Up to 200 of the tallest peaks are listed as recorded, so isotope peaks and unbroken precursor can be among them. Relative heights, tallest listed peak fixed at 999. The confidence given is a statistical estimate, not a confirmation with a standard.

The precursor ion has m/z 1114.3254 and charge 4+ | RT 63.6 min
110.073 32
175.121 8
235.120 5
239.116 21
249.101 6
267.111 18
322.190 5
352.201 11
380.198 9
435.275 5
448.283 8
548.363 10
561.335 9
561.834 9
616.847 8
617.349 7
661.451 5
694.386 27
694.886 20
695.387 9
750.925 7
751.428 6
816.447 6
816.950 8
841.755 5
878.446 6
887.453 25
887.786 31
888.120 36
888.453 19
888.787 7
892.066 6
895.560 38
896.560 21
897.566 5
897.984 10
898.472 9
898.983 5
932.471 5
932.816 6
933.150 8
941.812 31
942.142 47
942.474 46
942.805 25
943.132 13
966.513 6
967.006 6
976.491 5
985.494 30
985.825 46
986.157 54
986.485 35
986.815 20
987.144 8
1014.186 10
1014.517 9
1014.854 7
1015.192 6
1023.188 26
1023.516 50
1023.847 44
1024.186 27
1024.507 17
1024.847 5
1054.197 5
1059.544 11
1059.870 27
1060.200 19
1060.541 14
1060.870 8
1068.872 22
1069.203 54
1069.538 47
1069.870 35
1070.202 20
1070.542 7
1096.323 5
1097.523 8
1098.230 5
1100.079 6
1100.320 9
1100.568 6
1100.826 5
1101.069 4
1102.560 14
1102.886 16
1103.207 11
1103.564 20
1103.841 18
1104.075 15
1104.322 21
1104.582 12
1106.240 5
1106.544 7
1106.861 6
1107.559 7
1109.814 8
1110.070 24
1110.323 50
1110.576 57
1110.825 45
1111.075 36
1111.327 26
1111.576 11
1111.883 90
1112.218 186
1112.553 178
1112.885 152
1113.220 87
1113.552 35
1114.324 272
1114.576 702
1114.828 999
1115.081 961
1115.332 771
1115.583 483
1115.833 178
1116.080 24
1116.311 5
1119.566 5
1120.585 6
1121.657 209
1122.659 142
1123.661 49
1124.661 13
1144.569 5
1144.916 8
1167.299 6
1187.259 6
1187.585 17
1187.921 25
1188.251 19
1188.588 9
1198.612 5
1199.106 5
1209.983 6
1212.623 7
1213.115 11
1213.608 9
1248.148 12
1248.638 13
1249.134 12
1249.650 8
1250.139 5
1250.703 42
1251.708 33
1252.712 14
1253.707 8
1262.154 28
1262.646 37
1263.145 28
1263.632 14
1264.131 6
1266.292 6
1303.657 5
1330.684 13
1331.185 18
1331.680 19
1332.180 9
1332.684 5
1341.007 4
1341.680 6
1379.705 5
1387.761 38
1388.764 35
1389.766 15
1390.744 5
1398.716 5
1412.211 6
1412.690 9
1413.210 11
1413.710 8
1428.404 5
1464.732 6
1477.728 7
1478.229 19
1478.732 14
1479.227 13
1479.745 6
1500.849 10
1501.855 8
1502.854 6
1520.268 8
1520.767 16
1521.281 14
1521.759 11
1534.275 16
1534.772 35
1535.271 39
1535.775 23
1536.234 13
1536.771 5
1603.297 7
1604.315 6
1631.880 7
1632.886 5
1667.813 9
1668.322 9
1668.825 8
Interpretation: THLMSEEEWRRLGVQQSLGWVHYMIHEPEPHILLFR 90%
Mods: none; Theoretical neutral mass: 4453.2365 Da; Precursor mass error: +8.1 ppm; Bond coverage: 17 of 35; Protein match: Cyclin-dependent kinases regulatory subunit 2 (CKS2, P33552); Protein positions: 35-70; Precursor neutral mass: 4453.272 Da
Assignments:
H immonium	110.073
y1	175.121
int. PH	235.120
b2	239.116
int. HE-H2O	249.101
int. HE	267.111
y2	322.190
b3	352.201
int. IHE	380.198
y3	435.275
y7++	448.283
y4	548.363
y9++	561.335
y9++ isotope	561.834
y10-H2O++	616.847
y10-H2O++ isotope	617.349
y5	661.451
y11++	694.386
y11++ isotope	694.886
y11++ 2nd isotope	695.387
y12++	750.925
y12++ isotope	751.428
y13++	816.447
y13++ isotope	816.950
b21+++	841.755
b22+++	887.453
b22+++ isotope	887.786
b22+++ 2nd isotope	888.120
b22+++ 3rd isotope	888.453
y7	895.560
y7 isotope	896.560
y7 2nd isotope	897.566
y14++	897.984
b23+++	941.812
b23+++ isotope	942.142
b23+++ 2nd isotope	942.474
b23+++ 3rd isotope	942.805
y15++	966.513
y15++ isotope	967.006
b24+++	985.494
b24+++ isotope	985.825
b24+++ 2nd isotope	986.157
b24+++ 3rd isotope	986.485
b25+++	1023.188
b25+++ isotope	1023.516
b25+++ 2nd isotope	1023.847
b25+++ 3rd isotope	1024.186
b26+++	1068.872
b26+++ isotope	1069.203
b26+++ 2nd isotope	1069.538
b26+++ 3rd isotope	1069.870
y17-H2O++	1100.079
prec-H2O++++	1109.814
prec-NH3++++	1110.070
prec-NH3++++ isotope	1110.323
b19-H2O++	1110.576
b19-H2O++ isotope	1111.075
b19-H2O++ 2nd isotope	1111.576
b27+++	1111.883
b27+++ isotope	1112.218
b27+++ 2nd isotope	1112.553
b27+++ 3rd isotope	1112.885
prec++++	1114.324
prec++++ isotope	1114.576
prec++++ 2nd isotope	1114.828
prec++++ 3rd isotope	1115.081
b19++	1119.566
y9	1121.657
y9 isotope	1122.659
y9 2nd isotope	1123.661
y9 3rd isotope	1124.661
b29+++	1187.259
b29+++ isotope	1187.585
b29+++ 2nd isotope	1187.921
b29+++ 3rd isotope	1188.251
b20++	1212.623
b20++ isotope	1213.115
b20++ 2nd isotope	1213.608
y10	1250.703
y10 isotope	1251.708
y10 2nd isotope	1252.712
y10 3rd isotope	1253.707
b21++	1262.154
b21++ isotope	1262.646
b21++ 2nd isotope	1263.145
b22++	1330.684
b22++ isotope	1331.185
b22++ 2nd isotope	1331.680
b22++ 3rd isotope	1332.180
y11	1387.761
y11 isotope	1388.764
y11 2nd isotope	1389.766
b23++	1412.211
b24++	1477.728
b24++ isotope	1478.229
b24++ 2nd isotope	1478.732
b24++ 3rd isotope	1479.227
y12	1500.849
y12 isotope	1501.855
y12 2nd isotope	1502.854
b25++	1534.275
b25++ isotope	1534.772
b25++ 2nd isotope	1535.271
b25++ 3rd isotope	1535.775
y13	1631.880
y13 isotope	1632.886

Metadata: The analysed material came from Homo sapiens. The peptides come from proteins digested with trypsin. Fragmented by HCD.